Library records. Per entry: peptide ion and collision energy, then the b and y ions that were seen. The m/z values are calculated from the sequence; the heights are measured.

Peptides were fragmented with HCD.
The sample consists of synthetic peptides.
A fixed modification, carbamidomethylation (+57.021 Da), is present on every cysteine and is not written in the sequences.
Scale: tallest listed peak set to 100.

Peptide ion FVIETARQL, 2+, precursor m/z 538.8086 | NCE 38
  132.102 ... 3% "y(1)"
  247.144 ... 32% "b(2)"
  260.160 ... 4% "y(2)"
  360.228 ... 1% "b(3)"
  416.262 ... 4% "y(3)"
  487.299 ... 12% "y(4)"
  588.346 ... 54% "y(5)"
  717.389 ... 79% "y(6)"
  817.457 ... 1% "b(7)"
  830.473 ... 100% "y(7)"
  929.541 ... 9% "y(8)"

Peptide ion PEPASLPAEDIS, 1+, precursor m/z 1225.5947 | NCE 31
  219.134 ... 2% "y(2)"
  227.103 ... 36% "b(2)"
  324.155 ... 17% "b(3)"
  395.193 ... 31% "b(4)"
  463.203 ... 3% "y(4)"
  482.225 ... 20% "b(5)"
  595.309 ... 35% "b(6)"
  631.293 ... 100% "y(6)"
  692.361 ... 3% "b(7)"
  744.377 ... 15% "y(7)"
  831.409 ... 2% "y(8)"
  892.441 ... 5% "b(9)"
  999.499 ... 26% "y(10)"
  1007.468 ... 10% "b(10)"
  1120.552 ... 5% "b(11)"

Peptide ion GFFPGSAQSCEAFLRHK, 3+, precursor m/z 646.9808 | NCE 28
  147.113 ... 1% "y(1)"
  205.097 ... 11% "b(2)"
  284.172 ... 2% "y(2)"
  352.166 ... 5% "b(3)"
  440.273 ... 2% "y(3)"
  553.357 ... 2% "y(4)"
  574.287 ... 1% "y(9)²⁺"
  638.317 ... 3% "y(10)²⁺"
  673.835 ... 3% "y(11)²⁺"
  700.425 ... 2% "y(5)"
  717.351 ... 4% "y(12)²⁺"
  745.862 ... 16% "y(13)²⁺"
  771.462 ... 2% "y(6)"
  794.388 ... 100% "y(14)²⁺"
  867.923 ... 10% "y(15)²⁺"
  1060.536 ... 1% "y(8)"
  1147.568 ... 3% "y(9)"

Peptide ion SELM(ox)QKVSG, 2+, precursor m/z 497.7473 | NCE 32
  163.071 ... 78% "y(2)"
  217.082 ... 100% "b(2)"
  330.166 ... 28% "b(3)"
  333.168 ... 11% "y(6)²⁺"
  389.710 ... 22% "y(7)²⁺"
  390.235 ... 18% "y(4)"
  518.293 ... 21% "y(5)"
  665.329 ... 44% "y(6)"
  778.413 ... 35% "y(7)"
  832.423 ... 25% "b(7)"

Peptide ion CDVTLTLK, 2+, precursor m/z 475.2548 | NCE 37
  147.113 ... 78% "y(1)"
  260.197 ... 65% "y(2)"
  276.065 ... 100% "b(2)"
  361.245 ... 87% "y(3)"
  375.133 ... 27% "b(3)"
  474.329 ... 38% "y(4)"
  476.181 ... 12% "b(4)"
  575.376 ... 83% "y(5)"
  674.445 ... 43% "y(6)"
  789.472 ... 29% "y(7)"

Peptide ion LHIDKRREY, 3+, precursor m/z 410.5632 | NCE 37
  182.081 ... 3% "y(1)"
  251.150 ... 35% "b(2)"
  364.234 ... 3% "b(3)"
  376.214 ... 100% "y(5)²⁺"
  433.728 ... 5% "y(6)²⁺"
  467.225 ... 4% "y(3)"
  479.261 ... 4% "b(4)"
  490.270 ... 27% "y(7)²⁺"
  558.799 ... 24% "y(8)²⁺"
  751.421 ... 3% "y(5)"

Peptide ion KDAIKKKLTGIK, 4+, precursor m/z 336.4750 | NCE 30
  147.113 ... 100% "y(1)"
  244.129 ... 12% "b(2)"
  260.197 ... 12% "y(2)"
  315.166 ... 27% "b(3)"
  317.218 ... 58% "y(3)"
  367.257 ... 15% "y(10)³⁺"
  394.274 ... 24% "y(7)²⁺"
  399.596 ... 15% "b(11)³⁺"
  405.599 ... 42% "y(11)³⁺"
  418.266 ... 52% "y(4)"
  458.321 ... 24% "y(8)²⁺"
  514.863 ... 12% "y(9)²⁺"
  531.350 ... 27% "y(5)"
  659.445 ... 27% "y(6)"
  787.540 ... 12% "y(7)"

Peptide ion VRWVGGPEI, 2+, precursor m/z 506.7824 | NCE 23
  132.102 ... 39% "y(1)"
  256.177 ... 8% "b(2)"
  328.187 ... 4% "b(6)²⁺"
  358.197 ... 21% "y(3)"
  376.714 ... 16% "b(7)²⁺"
  415.219 ... 10% "y(4)"
  441.235 ... 55% "b(8)²⁺"
  442.256 ... 4% "b(3)"
  472.240 ... 17% "y(5)"
  541.325 ... 46% "b(4)"
  571.309 ... 2% "y(6)"
  598.346 ... 24% "b(5)"
  655.367 ... 66% "b(6)"
  752.420 ... 1% "b(7)"
  757.388 ... 6% "y(7)"
  881.463 ... 100% "b(8)"
  913.489 ... 2% "y(8)"

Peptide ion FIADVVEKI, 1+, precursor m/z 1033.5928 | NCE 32
  260.197 ... 38% "y(2)"
  261.160 ... 50% "b(2)"
  332.197 ... 14% "b(3)"
  389.239 ... 25% "y(3)"
  447.224 ... 100% "b(4)"
  488.308 ... 30% "y(4)"
  546.292 ... 71% "b(5)"
  587.376 ... 16% "y(5)"
  645.361 ... 25% "b(6)"
  702.403 ... 9% "y(6)"
  773.440 ... 11% "y(7)"
  774.403 ... 13% "b(7)"

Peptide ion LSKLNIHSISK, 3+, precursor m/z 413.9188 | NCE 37
  147.113 ... 42% "y(1)"
  201.123 ... 25% "b(2)"
  234.145 ... 100% "y(2)"
  286.164 ... 8% "y(5)²⁺"
  329.218 ... 20% "b(3)"
  347.229 ... 12% "y(3)"
  399.727 ... 3% "y(7)²⁺"
  403.748 ... 6% "b(7)²⁺"
  434.261 ... 50% "y(4)"
  442.302 ... 3% "b(4)"
  447.264 ... 2% "b(8)²⁺"
  456.269 ... 5% "y(8)²⁺"
  520.317 ... 6% "y(9)²⁺"
  556.345 ... 19% "b(5)"
  571.320 ... 49% "y(5)"
  669.429 ... 6% "b(6)"
  684.404 ... 14% "y(6)"
  798.447 ... 29% "y(7)"
  893.520 ... 11% "b(8)"
  911.531 ... 25% "y(8)"

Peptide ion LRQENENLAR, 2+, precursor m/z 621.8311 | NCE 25
  175.119 ... 100% "y(1)"
  246.156 ... 13% "y(2)"
  270.192 ... 36% "b(2)"
  398.251 ... 8% "b(3)"
  442.715 ... 11% "b(7)²⁺"
  473.283 ... 64% "y(4)"
  487.239 ... 6% "y(8)²⁺"
  499.257 ... 14% "b(8)²⁺"
  527.294 ... 37% "b(4)"
  534.775 ... 11% "b(9)²⁺"
  565.289 ... 17% "y(9)²⁺"
  602.326 ... 8% "y(5)"
  641.337 ... 12% "b(5)"
  716.369 ... 56% "y(6)"
  770.379 ... 50% "b(6)"
  845.411 ... 15% "y(7)"
  884.422 ... 20% "b(7)"
  973.470 ... 67% "y(8)"
  997.506 ... 19% "b(8)"
  1068.543 ... 74% "b(9)"